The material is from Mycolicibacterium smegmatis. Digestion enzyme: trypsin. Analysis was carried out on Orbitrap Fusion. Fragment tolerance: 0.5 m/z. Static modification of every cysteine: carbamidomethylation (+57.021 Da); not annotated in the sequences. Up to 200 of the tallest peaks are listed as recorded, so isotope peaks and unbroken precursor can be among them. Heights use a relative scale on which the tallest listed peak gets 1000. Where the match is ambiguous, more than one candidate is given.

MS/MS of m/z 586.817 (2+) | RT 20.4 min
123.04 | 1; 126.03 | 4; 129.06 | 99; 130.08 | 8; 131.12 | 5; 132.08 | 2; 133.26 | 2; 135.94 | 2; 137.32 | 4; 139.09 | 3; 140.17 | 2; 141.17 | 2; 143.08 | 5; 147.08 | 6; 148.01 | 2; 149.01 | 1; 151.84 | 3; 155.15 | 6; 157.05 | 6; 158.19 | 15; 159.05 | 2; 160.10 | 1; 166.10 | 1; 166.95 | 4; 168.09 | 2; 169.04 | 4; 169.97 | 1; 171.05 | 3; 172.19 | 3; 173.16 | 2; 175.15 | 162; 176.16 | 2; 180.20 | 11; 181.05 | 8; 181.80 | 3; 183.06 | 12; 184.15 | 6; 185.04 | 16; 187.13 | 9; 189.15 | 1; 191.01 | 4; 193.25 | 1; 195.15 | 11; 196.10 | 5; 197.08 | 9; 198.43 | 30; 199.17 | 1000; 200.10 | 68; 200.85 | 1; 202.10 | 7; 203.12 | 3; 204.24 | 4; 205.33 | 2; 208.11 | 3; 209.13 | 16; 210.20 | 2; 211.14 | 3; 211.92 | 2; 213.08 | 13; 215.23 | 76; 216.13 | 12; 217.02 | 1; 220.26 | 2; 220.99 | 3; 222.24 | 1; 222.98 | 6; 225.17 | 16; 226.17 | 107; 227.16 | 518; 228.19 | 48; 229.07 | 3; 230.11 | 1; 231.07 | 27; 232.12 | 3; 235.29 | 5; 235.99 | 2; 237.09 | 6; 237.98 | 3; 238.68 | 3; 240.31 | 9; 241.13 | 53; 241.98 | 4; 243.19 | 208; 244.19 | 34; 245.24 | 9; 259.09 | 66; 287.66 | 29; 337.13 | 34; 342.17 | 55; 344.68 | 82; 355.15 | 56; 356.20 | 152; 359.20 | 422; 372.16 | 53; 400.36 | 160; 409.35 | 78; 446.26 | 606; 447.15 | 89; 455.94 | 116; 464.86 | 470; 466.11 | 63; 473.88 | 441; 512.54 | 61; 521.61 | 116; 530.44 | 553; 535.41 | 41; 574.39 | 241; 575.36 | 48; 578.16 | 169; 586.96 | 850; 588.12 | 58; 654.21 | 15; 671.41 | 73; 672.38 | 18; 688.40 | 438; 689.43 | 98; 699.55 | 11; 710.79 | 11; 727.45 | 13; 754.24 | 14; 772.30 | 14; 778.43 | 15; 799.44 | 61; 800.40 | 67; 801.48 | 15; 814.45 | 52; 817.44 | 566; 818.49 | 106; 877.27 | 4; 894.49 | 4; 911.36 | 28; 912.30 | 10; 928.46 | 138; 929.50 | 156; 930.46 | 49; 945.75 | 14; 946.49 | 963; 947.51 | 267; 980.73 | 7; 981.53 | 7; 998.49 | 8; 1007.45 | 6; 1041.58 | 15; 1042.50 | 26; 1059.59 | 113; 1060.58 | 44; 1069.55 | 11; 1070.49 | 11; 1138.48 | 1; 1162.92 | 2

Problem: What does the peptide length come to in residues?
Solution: The peptide has 10 residues.

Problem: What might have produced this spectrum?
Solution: LLEENKSPSR - near certain, 99%

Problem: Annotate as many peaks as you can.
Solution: 199.17 -> a2; 946.49 -> y8; 446.26 -> y4; 817.44 -> y7; 530.44 -> y9++; 227.16 -> b2; 464.86 -> y8-H2O++; 473.88 -> y8++; 688.40 -> y6; 359.20 -> y3; 947.51 -> y8 iso1; 574.39 -> y5; 578.16 -> prec-H2O++; 175.15 -> y1; 400.36 -> y7-H2O++; 929.50 -> y8-NH3; 356.20 -> b3; 928.46 -> y8-H2O; 1059.59 -> y9; 818.49 -> y7 iso1; 689.43 -> y6 iso1; 447.15 -> y4 iso1; 344.68 -> y6++; 409.35 -> y7++; 671.41 -> y6-NH3; 800.40 -> y7-NH3; 799.44 -> y7-H2O; 342.17 -> y3-NH3; 814.45 -> b7; 930.46 -> y8-NH3 iso1; 575.36 -> y5 iso1; 1060.58 -> y9 iso1; 287.66 -> y5++; 911.36 -> b8; 1042.50 -> y9-NH3; 672.38 -> y6-NH3 iso1; 801.48 -> y7-NH3 iso1; 912.30 -> b8 iso1

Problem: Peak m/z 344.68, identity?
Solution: The annotation at m/z 344.68 is y6++, which stands for the last 6 residues (NKSPSR), charge 2+.